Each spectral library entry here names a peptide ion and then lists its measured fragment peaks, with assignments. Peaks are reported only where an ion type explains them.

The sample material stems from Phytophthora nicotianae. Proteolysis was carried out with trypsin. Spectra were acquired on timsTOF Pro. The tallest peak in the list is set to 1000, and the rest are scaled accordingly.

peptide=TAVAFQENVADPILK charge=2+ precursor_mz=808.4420
998.560;1000 <y9>
1126.615;906 <y10>
1344.712;906 <y12>
470.338;732 <y4>
1443.792;729 <y13>
1273.686;650 <y11>
656.400;600 <y6>
618.334;436 <b6>
869.506;420 <y8>
960.487;325 <b9>
755.468;296 <y7>
1146.557;259 <b11>
637.346;232 <y11²⁺>
585.362;232 <y5>
272.163;217 <b3>
343.204;167 <b4>
1014.492;154 <b10-NH3>
1109.593;153 <y10-NH3>
747.366;150 <b7>
729.356;127 <b7-H2O>
491.265;103 <y9-NH3²⁺>
601.312;102 <b6-NH3>
476.217;100 <internal AFQE>
600.315;87 <b6-H2O>
628.827;87 <y11-NH3²⁺>
943.453;80 <b9-NH3>
713.399;65 <y13-H2O²⁺>
1327.714;61 <y12-NH3>
490.263;55 <b5>
1031.524;44 <b10>
Confidence: 99%